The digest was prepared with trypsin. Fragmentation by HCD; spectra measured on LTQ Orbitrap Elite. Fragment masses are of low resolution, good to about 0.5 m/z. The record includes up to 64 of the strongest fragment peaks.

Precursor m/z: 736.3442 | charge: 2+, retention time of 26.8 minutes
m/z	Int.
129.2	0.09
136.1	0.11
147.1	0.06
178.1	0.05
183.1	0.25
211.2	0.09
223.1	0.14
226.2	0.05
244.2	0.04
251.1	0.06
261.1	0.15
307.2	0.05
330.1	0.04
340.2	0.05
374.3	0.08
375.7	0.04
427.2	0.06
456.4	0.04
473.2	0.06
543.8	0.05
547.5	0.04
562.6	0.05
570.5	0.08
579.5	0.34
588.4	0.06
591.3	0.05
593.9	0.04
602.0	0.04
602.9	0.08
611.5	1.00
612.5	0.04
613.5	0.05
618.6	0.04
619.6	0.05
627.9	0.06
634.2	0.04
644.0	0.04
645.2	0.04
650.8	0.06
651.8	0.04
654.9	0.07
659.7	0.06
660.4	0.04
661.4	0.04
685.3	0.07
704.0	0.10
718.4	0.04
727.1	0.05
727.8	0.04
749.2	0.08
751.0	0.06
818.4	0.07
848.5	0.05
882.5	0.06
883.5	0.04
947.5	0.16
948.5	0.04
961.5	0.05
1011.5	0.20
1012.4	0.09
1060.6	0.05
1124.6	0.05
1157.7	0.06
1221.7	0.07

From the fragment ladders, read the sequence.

A neutral mass of 1470.674 Da follows from the precursor at m/z 736.3442 with charge 2+.

y ladder as read from the C-terminus, with water plus a proton (19.018) as the base:
y1 147.1: +128.1 = K/Q
y2 261.1: +114.0 = N
y3 374.3: +113.2 = L/I
y4 473.2: +98.9 = V
y5 588.4: +115.2 = D
y7 882.5: +294.1 = possibly F + F, or F + M(+15.99), or M + Y, or M(+15.99) + M(+15.99)
y8 1011.5: +129.0 = E
y9 1124.6: +113.1 = L/I
y10 1221.7: +97.1 = P
Step from the last y ion to MH+: 250.0 = possibly C + F, or C + M(+15.99), or H + L/I, or S + Y

From these steps alone: [gap 250.0]PLE[gap 294.1]DVLN(K/Q). L stands for leucine or isoleucine, which have the same mass.

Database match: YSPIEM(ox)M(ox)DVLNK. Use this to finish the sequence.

YS weighs 250.095, for the gap of 250.0.
M(ox)M(ox) weighs 294.071, for the gap of 294.1.
The peptide's calculated mass is 1470.673 Da.

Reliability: 0.99
Fragment annotation: 611.5 = y10^2+; 1011.5 = y8; 261.1 = y2; 223.1 = a2; 1012.4 = y8 13C; 129.2 = y1-H2O; 374.3 = y3; 1221.7 = y10; 654.9 = y11^2+; 473.2 = y4; 251.1 = b2; 588.4 = y5; 147.1 = y1; 882.5 = y7; 1124.6 = y9; 244.2 = y2-NH3; 330.1 = b3-H2O; 883.5 = y7 13C; 718.4 = y6-NH3